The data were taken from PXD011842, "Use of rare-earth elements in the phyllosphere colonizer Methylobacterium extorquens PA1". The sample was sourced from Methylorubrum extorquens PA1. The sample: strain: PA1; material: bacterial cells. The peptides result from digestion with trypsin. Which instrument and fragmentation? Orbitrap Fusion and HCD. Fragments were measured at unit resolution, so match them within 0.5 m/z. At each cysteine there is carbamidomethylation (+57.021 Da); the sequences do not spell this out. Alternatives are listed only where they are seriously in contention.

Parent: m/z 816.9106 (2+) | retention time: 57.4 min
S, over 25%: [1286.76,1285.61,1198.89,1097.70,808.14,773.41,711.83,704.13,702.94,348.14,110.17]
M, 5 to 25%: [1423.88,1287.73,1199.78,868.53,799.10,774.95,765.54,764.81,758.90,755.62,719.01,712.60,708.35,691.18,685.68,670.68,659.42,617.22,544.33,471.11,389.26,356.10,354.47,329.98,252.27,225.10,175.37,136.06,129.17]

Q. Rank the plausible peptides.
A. PLHSTNDLFQSFAR (99%)

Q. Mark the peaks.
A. 110.17 [immonium H], 175.37 [y1], 348.14 [b3], 702.94 [y12-H2O^2+], 711.83 [y12^2+], 755.62 [y6], 765.54 [b7], 808.14 [precursor-H2O^2+], 868.53 [y7], 1097.70 [y9], 1198.89 [y10], 1199.78 [y10 isotope], 1285.61 [y11], 1286.76 [y11 isotope]

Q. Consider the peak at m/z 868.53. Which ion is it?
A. You are looking at y7 at m/z 868.53, which corresponds to the last 7 residues (LFQSFAR), charge 1+.

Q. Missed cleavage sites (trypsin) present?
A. No missed sites.

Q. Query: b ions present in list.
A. b3 and b7.

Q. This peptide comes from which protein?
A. PrkA family serine protein kinase (BK022_07615, A0A1S1P685), residues 2 to 15.